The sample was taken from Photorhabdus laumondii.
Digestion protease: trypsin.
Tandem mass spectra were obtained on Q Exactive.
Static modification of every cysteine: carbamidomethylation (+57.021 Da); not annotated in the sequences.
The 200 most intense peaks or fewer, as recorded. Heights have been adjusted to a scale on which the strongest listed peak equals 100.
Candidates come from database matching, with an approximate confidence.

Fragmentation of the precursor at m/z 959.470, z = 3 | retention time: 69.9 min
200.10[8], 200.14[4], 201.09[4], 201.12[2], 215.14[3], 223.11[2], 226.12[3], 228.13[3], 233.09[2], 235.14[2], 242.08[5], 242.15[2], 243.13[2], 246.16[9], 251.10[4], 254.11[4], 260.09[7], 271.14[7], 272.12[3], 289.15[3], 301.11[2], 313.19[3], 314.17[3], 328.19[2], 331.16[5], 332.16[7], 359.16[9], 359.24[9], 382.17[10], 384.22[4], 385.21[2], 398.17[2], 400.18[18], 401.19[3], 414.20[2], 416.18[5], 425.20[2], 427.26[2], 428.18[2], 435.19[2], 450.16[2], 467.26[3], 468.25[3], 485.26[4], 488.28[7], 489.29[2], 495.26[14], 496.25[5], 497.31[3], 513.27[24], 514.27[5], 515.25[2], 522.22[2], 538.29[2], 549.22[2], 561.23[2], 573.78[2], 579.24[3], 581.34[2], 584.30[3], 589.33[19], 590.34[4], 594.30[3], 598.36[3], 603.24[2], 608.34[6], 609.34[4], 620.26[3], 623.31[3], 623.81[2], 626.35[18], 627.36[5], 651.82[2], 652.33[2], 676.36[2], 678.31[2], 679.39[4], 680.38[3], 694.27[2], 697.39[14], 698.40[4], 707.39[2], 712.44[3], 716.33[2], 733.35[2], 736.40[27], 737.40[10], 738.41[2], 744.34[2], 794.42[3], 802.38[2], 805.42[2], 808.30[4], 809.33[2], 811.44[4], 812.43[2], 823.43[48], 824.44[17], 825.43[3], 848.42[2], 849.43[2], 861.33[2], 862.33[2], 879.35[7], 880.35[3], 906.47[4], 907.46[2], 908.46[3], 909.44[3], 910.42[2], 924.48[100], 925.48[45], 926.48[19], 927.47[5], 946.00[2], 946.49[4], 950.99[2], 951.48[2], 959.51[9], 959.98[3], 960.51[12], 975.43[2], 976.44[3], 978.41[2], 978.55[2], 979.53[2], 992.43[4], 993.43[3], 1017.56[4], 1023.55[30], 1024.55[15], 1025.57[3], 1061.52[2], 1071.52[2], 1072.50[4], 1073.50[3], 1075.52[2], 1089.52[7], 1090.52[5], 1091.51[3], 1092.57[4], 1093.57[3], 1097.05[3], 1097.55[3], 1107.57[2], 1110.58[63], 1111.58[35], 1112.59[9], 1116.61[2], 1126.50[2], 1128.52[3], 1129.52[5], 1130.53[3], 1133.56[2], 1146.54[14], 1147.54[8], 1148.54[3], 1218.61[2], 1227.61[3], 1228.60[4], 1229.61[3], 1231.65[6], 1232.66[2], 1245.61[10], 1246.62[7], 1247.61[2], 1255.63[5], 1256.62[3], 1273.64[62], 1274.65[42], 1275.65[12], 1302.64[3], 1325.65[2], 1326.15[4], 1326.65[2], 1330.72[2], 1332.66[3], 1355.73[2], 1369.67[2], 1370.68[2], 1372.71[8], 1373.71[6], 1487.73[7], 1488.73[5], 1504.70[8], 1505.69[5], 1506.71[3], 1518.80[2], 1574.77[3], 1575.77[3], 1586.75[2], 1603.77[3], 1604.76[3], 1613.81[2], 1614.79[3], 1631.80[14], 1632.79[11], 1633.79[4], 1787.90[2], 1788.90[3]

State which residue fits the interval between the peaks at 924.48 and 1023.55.
The residue mass of valine (V) is 99.07, which matches the gap of 99.07.

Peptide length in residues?
It has 27 residues.

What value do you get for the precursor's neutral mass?
In daltons, 2875.388, from (m/z − 1.00728) × 3.

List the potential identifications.
EAAQILANDYGVGSDVYSVTSFTELAR, probability 0.99

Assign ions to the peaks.
246.16 y2, 359.24 y3, 488.28 y4, 589.33 y5, 736.40 y6, 823.43 y7, 924.48 y8, 1023.55 y9, 1110.58 y10, 1273.64 y11, 1372.71 y12, 1487.73 y13, 1574.77 y14, 1631.80 y15, 201.09 b2, 272.12 b3, 400.18 b4, 513.27 b5, 626.35 b6, 697.39 b7, 811.44 b8, 1089.52 b10, 1146.54 b11, 1245.61 b12, 1302.64 b13, 1504.70 b15, 1603.77 b16, 805.42 y7-H2O, 906.47 y8-H2O, 907.46 y8-NH3, 1092.57 y10-H2O, 1255.63 y11-H2O, 254.11 b3-H2O, 382.17 b4-H2O, 495.26 b5-H2O, 608.34 b6-H2O, 908.46 b9-H2O, 909.44 b9-NH3, 1071.52 b10-H2O, 1072.50 b10-NH3, 1129.52 b11-NH3, 1227.61 b12-H2O, 1228.60 b12-NH3, 598.36 a6, 1061.52 a10, 1274.65 a13, 1575.77 a16, 200.10 AQ internal, 201.12 VT internal, 215.14 EL-CO internal, 223.11 YS-CO internal, 233.09 YS-H2O internal, 242.08 GSD-H2O internal, 242.15 QI internal, 243.13 EL internal, 251.10 YS internal, 260.09 GSD internal, 271.14 AAQ internal, 301.11 AND internal, 313.19 AQI internal, 314.17 ELA internal, 359.16 VGSD internal, 384.22 AAQI internal, 414.20 LAND internal, 435.19 DYGV internal, 450.16 NDYG internal, 401.19 b4 iso1, 489.29 y4 iso1, 514.27 b5 iso1, 590.34 y5 iso1, 627.36 b6 iso1, 698.40 b7 iso1, 737.40 y6 iso1, 738.41 y6 iso2, 812.43 b8 iso1, 824.44 y7 iso1, 825.43 y7 iso2, 925.48 y8 iso1, 926.48 y8 iso2, 927.47 y8 iso3, 1024.55 y9 iso1, 1025.57 y9 iso2, 1073.50 b10-NH3 iso1, 1090.52 b10 iso1, 1091.51 b10 iso2, 1093.57 y10-H2O iso1, 1111.58 y10 iso1, 1112.59 y10 iso2, 1130.53 b11-NH3 iso1, 1147.54 b11 iso1, 1148.54 b11 iso2, 1229.61 b12-NH3 iso1, 1246.62 b12 iso1, 1247.61 b12 iso2, 1256.62 y11-H2O iso1, 1275.65 a13 iso1, 1373.71 y12 iso1, 1488.73 y13 iso1, 1505.69 b15 iso1, 1506.71 b15 iso2, 1604.76 b16 iso1, 1632.79 y15 iso1, 1633.79 y15 iso2

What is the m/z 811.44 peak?
m/z 811.44 is labelled b8, which refers to the first 8 residues (EAAQILAN), charge 1+.